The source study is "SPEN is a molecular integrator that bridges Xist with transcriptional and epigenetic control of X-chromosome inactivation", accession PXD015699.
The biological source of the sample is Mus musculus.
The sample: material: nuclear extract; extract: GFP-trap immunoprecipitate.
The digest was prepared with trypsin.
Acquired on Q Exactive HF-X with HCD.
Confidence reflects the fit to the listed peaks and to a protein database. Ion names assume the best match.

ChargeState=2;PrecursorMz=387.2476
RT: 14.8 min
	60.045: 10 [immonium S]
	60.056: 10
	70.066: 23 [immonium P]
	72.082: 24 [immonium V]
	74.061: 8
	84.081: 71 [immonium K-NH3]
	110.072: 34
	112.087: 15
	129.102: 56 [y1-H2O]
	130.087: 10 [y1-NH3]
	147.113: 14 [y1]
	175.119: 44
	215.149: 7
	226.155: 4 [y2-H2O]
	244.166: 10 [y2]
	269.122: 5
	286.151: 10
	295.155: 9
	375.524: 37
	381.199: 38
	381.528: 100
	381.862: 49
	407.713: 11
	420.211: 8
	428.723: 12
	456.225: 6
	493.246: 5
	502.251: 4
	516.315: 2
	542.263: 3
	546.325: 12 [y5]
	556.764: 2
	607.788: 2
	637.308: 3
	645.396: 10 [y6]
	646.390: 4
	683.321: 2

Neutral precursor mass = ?
From (m/z − 1.00728) × 2 we get 772.481 Da.

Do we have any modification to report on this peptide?
The answer is no.

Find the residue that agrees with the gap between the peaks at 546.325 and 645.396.
The gap amounts to 99.071; the matching residue is valine (V) at residue mass 99.068.

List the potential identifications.
KVSKSPK (0.95)

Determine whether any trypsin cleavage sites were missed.
2 missed, following K1 and K4.

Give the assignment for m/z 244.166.
Assignment for m/z 244.166: y2, i.e. the last 2 residues (PK), charge 1+.

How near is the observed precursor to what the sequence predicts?
Theoretical m/z 387.2476; mass error -0.1 ppm.